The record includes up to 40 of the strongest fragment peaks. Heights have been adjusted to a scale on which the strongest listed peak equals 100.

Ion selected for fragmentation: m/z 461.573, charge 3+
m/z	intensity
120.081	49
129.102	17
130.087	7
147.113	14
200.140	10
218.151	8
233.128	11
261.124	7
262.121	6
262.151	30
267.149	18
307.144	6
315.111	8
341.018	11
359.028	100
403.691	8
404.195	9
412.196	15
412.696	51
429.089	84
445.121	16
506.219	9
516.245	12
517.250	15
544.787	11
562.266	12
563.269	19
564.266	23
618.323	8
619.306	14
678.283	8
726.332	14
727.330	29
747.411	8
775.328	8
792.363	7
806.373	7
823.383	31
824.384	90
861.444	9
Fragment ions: y2 at 262.151; y4 at 506.219; y5 at 619.306; y7 at 861.444; y9²⁺ at 544.787; y10²⁺ at 618.323; a2 at 267.149; imm. F at 120.081
Leading candidate: FFNLNKLEDSR - confident
Modified residues: none | Chemical formula: C62H95N17O19 | Monoisotopic mass: 1381.6990 Da | Intensity explained: 18% | Bond coverage: 6 of 10 | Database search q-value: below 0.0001 | Organism: Mus musculus | Observed mass: 1381.697 Da | Residues the ladder does not order: N3-L4, N5-K6, E8-D9, S10-R11

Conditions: The biological source of the sample is Mus musculus. The protein sample was treated with trypsin for digestion. The mass spectrometer used was Orbitrap Fusion Lumos, with HCD as the fragmentation method.